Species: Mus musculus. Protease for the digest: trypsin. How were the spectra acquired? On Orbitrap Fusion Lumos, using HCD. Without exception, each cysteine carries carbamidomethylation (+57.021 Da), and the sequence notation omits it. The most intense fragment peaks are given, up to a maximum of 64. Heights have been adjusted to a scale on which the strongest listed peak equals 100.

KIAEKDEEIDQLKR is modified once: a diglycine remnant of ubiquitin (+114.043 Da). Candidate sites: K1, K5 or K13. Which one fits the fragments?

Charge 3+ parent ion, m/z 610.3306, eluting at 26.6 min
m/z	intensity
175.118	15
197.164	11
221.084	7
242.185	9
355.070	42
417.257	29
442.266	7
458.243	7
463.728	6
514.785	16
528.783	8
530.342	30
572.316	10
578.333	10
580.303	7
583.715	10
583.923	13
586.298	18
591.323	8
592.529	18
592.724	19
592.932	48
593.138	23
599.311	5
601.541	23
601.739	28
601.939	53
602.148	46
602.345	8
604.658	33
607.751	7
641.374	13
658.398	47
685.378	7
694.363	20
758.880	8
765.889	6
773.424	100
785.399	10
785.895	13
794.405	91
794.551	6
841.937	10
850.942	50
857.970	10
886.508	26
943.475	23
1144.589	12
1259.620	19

KIAEKDEEIDQLK[+114.0429]R, with K13 as the site. Agreement with y3 at 530.342, y4 at 658.398 and y5 at 773.424 is found for K13 but not for K5. When tested against y5 at 773.424, y12++ at 794.405 and y13++ at 850.942, the placement at K13 holds and the placement at K1 does not.

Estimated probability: 99%
Annotated peaks: y5 = 773.42, y12++ = 794.41, y13++ = 850.94, y4 = 658.40, prec-NH3+++ = 604.66, y3 = 530.34, y2 = 417.26, y6 = 886.51, b8 = 943.48, y10++ = 694.36, y9 = 1259.62, b10++ = 586.30, y1 = 175.12, y12-NH3++ = 785.90, y4-NH3 = 641.37, y8 = 1144.59, y12-H2O++ = 785.40, y13-H2O++ = 841.94, b2 = 242.19, b9++ = 528.78, y11++ = 758.88, b6 = 685.38, b4 = 442.27, b8-NH3++ = 463.73, int. DQLK[+114.0429] = 599.31